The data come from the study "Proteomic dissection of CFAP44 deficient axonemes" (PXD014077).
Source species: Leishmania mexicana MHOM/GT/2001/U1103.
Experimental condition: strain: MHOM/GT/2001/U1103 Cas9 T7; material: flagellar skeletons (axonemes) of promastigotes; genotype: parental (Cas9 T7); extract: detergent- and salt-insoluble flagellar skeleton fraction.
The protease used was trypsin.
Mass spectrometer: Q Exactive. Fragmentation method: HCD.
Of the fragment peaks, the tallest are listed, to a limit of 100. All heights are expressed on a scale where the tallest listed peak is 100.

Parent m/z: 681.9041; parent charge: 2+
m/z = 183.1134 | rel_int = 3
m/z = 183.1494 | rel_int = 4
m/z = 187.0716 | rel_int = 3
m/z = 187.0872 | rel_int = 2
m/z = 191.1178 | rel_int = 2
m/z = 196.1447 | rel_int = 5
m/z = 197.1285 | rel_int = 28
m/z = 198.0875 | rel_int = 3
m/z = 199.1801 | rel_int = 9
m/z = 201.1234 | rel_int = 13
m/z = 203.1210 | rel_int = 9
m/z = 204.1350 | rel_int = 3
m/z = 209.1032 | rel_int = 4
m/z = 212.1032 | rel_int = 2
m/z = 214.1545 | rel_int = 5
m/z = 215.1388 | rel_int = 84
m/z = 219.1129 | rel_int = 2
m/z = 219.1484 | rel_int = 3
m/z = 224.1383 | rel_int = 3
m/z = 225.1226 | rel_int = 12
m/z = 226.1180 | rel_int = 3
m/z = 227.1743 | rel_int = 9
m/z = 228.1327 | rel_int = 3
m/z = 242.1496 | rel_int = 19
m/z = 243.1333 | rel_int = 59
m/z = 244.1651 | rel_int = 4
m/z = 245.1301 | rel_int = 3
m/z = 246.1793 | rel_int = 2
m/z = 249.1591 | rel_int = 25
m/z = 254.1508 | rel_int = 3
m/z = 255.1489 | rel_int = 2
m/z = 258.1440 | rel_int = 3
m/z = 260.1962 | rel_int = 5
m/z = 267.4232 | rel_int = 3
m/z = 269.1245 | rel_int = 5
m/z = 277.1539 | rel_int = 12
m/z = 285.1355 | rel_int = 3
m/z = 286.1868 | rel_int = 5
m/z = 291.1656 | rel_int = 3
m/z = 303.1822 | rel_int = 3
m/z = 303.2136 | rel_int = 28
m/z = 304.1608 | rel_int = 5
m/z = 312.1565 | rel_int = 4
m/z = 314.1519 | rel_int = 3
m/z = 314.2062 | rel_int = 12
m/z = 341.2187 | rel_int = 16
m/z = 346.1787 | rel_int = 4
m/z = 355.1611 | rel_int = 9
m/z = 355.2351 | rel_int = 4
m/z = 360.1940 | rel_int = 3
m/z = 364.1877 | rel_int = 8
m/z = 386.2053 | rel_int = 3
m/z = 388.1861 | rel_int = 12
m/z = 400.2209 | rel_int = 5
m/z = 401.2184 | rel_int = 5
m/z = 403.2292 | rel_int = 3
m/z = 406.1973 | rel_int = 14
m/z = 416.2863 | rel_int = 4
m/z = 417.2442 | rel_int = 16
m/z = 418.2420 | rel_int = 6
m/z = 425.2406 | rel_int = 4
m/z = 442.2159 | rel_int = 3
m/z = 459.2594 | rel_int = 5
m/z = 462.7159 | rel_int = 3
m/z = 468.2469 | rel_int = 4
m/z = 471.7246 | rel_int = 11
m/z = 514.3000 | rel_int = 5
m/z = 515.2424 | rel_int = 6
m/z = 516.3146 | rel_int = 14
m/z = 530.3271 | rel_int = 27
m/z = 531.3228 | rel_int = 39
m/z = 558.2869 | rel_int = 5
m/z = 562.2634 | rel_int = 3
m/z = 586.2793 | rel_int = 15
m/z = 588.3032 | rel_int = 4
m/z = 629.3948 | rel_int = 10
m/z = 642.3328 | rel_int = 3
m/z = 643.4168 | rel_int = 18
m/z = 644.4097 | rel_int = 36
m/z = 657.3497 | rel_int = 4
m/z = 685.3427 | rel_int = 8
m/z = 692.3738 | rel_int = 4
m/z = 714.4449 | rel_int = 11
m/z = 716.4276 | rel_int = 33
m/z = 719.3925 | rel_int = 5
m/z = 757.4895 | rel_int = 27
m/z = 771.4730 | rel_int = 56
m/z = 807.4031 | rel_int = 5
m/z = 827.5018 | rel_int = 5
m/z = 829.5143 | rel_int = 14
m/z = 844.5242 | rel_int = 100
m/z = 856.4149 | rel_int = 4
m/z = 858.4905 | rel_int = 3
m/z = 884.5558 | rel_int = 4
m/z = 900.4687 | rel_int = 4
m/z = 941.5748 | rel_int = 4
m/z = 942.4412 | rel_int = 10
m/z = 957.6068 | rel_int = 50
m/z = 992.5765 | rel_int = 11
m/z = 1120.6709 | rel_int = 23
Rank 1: ELYLSLILDRK, secure
Molecular formula: C63H107N15O18; Calculated mass: 1361.7919 Da; Mass error: +1.3 ppm; Explained intensity: 54%; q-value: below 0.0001; Protein: Succinate--CoA ligase [ADP-forming] subunit beta, mitochondrial (LMXM_36_2950, E9AT73); Species: Leishmania mexicana; Order not shown by the fragments: E1-L2, R10-K11
Annotated peaks: [(844.52, "y7"), (215.14, "a2"), (243.13, "b2"), (957.61, "y8"), (531.32, "y4"), (644.41, "y5"), (303.21, "y2"), (757.49, "y6"), (249.16, "int LY-CO"), (1120.67, "y9"), (406.20, "b3"), (201.12, "int LS"), (225.12, "b2-H2O"), (314.21, "int LSL"), (277.15, "int LY"), (388.19, "b3-H2O"), (199.18, "int LI-CO"), (227.17, "int LI"), (364.19, "int YLS"), (418.24, "y3"), (514.30, "y4-NH3"), (827.50, "y7-NH3"), (719.39, "b6"), (401.22, "y3-NH3"), (286.19, "y2-NH3"), (588.30, "b5-H2O"), (346.18, "int YLS-H2O"), (183.11, "int LS-H2O")]